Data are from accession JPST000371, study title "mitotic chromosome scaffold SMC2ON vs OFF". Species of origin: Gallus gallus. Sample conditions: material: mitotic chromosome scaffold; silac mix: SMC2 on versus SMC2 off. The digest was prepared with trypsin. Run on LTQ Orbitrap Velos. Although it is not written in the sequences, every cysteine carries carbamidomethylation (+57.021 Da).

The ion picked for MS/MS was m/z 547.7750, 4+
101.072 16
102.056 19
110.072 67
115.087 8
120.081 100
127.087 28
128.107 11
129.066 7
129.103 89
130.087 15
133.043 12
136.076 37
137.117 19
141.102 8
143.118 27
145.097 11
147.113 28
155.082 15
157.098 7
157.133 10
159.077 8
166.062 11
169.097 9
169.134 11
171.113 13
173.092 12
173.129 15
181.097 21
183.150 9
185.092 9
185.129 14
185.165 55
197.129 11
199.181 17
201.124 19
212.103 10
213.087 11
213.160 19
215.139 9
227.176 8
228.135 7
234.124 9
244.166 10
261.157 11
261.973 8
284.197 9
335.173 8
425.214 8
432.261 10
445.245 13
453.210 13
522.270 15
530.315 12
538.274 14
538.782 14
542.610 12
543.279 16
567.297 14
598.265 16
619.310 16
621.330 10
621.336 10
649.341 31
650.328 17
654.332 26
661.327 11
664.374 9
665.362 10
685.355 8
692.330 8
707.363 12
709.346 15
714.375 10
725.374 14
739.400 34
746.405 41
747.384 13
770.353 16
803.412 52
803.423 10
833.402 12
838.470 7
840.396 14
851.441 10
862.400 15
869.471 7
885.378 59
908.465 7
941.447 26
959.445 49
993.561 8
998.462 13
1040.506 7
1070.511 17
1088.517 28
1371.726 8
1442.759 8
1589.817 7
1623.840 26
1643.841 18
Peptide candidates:
  VTDHPVPGPTVFTDASSSTHK(+8): near certain
Modifications: a heavy SILAC label on K21
Chemical formula: C89[13C]6H146N24[15N]2O33
Monoisotopic mass: 2187.0688 Da
Backbone bonds with an ion: 10 of 20
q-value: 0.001
Precursor neutral mass: 2187.071 Da
Identified fragments: 110.072: immonium H, 120.081: immonium F, 137.117: y1-H2O, 173.129: a2, 201.124: b2, 425.214: a4, 445.245: internal-PTVF, 453.210: b4, 543.279: precursor-H2O(4+), 567.297: y5, 621.336: a6, 649.341: b6, 654.332: y6, 661.327: internal-PTVFTD, 707.363: y7-H2O, 725.374: y7, 803.412: b8, 840.396: y8, 941.447: y9, 1070.511: y10-H2O, 1088.517: y10